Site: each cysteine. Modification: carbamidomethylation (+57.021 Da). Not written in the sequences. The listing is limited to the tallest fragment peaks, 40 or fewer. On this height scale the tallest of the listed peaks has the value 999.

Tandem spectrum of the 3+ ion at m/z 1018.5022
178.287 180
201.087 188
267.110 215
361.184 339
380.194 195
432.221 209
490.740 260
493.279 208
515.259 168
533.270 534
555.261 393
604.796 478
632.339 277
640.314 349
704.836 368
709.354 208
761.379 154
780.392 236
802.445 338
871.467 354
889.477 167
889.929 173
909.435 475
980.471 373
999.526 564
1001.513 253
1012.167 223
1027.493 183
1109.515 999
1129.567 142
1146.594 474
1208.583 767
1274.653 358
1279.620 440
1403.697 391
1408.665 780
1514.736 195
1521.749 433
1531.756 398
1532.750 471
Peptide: HEIISEAEAEVAEIQEQFQ[Ammonia-loss]SGLVTAGER
Probability: 0.70
Other contenders: HEIISEAEAEVAEIQEQ[Ammonia-loss]FQSGLVTAGER [0.15]
Too few site-determining ions to place the modification firmly.
Source protein: DNA-directed RNA polymerase subunit beta' (rpoC, P0A8T8); Organism: Escherichia coli; Neutral mass: 3052.485 Da
Peak assignments for the first candidate: internal EA = 201.087, b2 = 267.110, y3 = 361.184, b3 = 380.194, y4 = 432.221, b9++ = 490.740, b4 = 493.279, y5-H2O = 515.259, y5 = 533.270, b10++ = 555.261, b11++ = 604.796, y6 = 632.339, b12++ = 640.314, b13++ = 704.836, b6 = 709.354, b14++ = 761.379, b7 = 780.392, y8 = 802.445, y9-H2O = 871.467, y9 = 889.477, b16++ = 889.929, b8 = 909.435, b9 = 980.471, b18++ = 1027.493, b10 = 1109.515, y11-H2O = 1129.567, b11 = 1208.583, b12 = 1279.620, b13 = 1408.665, y14-H2O = 1514.736, b14 = 1521.749, y14 = 1532.750

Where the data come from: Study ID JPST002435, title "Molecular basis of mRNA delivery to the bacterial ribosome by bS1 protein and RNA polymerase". In terms of species, the sample is from Escherichia coli. Recorded for this sample: fraction: peptide SEC fraction 6. The enzyme used for digestion was trypsin. Instrument: Orbitrap Fusion Lumos; fragmentation: HCD.